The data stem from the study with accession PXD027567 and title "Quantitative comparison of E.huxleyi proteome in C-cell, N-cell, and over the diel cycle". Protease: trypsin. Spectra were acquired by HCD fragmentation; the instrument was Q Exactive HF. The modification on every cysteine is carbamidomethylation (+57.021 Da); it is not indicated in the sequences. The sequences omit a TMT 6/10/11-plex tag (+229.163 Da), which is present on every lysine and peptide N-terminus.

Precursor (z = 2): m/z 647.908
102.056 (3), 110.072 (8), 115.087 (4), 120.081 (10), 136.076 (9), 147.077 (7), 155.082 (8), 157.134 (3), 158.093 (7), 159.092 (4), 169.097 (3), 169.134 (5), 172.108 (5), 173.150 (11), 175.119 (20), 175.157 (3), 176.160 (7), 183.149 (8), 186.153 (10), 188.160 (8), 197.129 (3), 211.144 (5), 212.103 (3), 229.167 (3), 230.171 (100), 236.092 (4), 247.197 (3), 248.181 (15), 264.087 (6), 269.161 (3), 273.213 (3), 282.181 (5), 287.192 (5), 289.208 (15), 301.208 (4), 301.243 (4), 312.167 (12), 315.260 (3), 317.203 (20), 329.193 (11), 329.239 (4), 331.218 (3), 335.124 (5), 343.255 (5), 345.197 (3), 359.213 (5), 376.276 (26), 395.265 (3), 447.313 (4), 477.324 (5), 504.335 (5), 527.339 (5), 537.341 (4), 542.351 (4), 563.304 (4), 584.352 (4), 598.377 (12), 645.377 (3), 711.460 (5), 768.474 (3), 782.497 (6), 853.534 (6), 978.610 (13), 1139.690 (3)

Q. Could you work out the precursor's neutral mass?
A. 1293.801 Da = 2 × (m/z − 1.00728).

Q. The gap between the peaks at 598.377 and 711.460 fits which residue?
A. Here the gap is 113.083, a match for leucine or isoleucine (L/I) with its residue mass of 113.084.

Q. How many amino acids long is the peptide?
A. 11 amino acid residues.

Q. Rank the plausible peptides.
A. SPLALAALPGR
Certainty: very high
Close rivals: none

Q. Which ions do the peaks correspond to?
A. {"y1-NH3": 158.093, "y1": 175.119, "whole tag": 230.171, "PLA internal": 282.181, "a1": 289.208, "y3-NH3": 312.167, "b1": 317.203, "y3": 329.193, "PLAL internal": 395.265, "b3": 527.339, "PLALAA internal": 537.341, "y6": 584.352, "b4": 598.377, "b5": 711.460, "y8": 768.474, "b6": 782.497, "b7": 853.534, "y10": 978.610}

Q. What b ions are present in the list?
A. b1, b3, b4, b5, b6 and b7.

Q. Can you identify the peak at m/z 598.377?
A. The m/z 598.377 peak is b4, meaning the first 4 residues (SPLA), charge 1+.